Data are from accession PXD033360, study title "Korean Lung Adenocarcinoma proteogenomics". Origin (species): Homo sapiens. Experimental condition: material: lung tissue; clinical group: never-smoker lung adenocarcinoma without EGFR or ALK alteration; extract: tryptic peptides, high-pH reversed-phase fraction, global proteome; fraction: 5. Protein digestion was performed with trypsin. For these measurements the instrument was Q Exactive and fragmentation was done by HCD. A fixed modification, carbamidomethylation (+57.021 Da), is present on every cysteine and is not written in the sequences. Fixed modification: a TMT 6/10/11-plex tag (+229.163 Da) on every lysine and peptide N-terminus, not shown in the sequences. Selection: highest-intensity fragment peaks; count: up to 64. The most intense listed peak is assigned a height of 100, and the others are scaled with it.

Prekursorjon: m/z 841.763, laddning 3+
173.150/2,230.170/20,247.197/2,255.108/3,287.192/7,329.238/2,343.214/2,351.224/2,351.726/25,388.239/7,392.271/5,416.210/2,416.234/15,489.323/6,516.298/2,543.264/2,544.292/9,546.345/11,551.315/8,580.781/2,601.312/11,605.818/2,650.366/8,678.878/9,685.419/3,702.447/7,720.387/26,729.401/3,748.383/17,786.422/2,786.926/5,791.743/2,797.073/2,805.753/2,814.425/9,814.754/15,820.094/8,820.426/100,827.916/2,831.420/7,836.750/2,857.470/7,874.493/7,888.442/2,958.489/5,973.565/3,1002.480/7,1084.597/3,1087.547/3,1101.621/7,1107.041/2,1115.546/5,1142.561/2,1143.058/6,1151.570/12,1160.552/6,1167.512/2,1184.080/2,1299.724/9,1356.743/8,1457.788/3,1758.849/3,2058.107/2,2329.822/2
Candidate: GEQGFM[Oxidation]GNTGPTGAVGDRGP[Oxidation]K (90%)
Formula: C100[13C]8H173N29[15N]2O36S; Calculated monoisotopic mass: 2522.2589 Da; Intensity explained: 76%; Cleavages seen: 15 of 20; Measured neutral mass: 2522.267 Da
Assignments: cleaved tag 230.170 | b1 287.192 | y4-NH3²⁺ 343.214 | y4²⁺ 351.726 | a2 388.239 | b2 416.234 | y2 489.323 | a3 516.298 | b3 544.292 | y3 546.345 | y9²⁺ 551.315 | b4 601.312 | y11²⁺ 650.366 | y12²⁺ 678.878 | y4-NH3 685.419 | y4 702.447 | y13-H2O²⁺ 720.387 | y13²⁺ 729.401 | b5 748.383 | y14²⁺ 786.422 | p-CH4SO³⁺ 820.426 | b6-CH4SO 831.420 | y6-NH3 857.470 | y6 874.493 | y16²⁺ 888.442 | y7 973.565 | b8-CH4SO 1002.480 | y9-NH3 1084.597 | y9 1101.621 | b10-CH4SO 1160.552 | y11 1299.724 | y12 1356.743 | y13 1457.788 | y16-NH3 1758.849